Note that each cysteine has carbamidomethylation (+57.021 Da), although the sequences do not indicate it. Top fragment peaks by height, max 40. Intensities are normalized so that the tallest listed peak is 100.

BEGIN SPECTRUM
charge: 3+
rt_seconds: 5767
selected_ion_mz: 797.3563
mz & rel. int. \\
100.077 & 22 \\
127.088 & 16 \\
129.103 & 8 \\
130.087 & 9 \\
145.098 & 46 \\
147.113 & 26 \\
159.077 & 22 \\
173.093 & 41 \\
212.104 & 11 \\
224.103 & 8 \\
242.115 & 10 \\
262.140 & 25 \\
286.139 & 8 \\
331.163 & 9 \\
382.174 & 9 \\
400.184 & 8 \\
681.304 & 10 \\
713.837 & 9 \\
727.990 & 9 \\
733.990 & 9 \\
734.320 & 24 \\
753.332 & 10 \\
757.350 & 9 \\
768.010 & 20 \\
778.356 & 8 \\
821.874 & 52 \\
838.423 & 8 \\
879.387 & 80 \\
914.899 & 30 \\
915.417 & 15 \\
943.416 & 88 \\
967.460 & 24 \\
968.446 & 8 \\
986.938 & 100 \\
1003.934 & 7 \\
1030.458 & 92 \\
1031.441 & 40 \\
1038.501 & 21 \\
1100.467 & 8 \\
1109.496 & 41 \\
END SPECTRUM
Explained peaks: 147.11 [y1], 262.14 [y2], 838.42 [y6], 967.46 [y7], 1038.50 [y8], 713.84 [y12++], 778.36 [y13++], 821.87 [y14++], 879.39 [y15++], 914.90 [y16++], 943.42 [y17++], 986.94 [y18++], 1030.46 [y19++], 1109.50 [y21++], 173.09 [b2], 331.16 [b4], 129.10 [y1-H2O], 130.09 [y1-NH3], 1100.47 [y21-H2O++], 212.10 [b3-H2O], 400.18 [b5-H2O], 145.10 [a2], 159.08 [TG internal]
Potential peptides:
- ATGTSSGAN[Deamidated]SEESTAAEFCRIDK | very strong
Modified residues: deamidation on N9
Formula: C95H152N28O42S
Mass error: +5.5 ppm
Protein match: Stromal interaction molecule 1 (STIM1, Q13586)
Neutral mass: 2389.047 Da

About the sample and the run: Organism of origin: Homo sapiens. Sample details: material: colorectal tissue, microdissected cells (FFPE); clinical group: adenoma. Protein cleavage by trypsin. MS/MS fragmentation: HCD.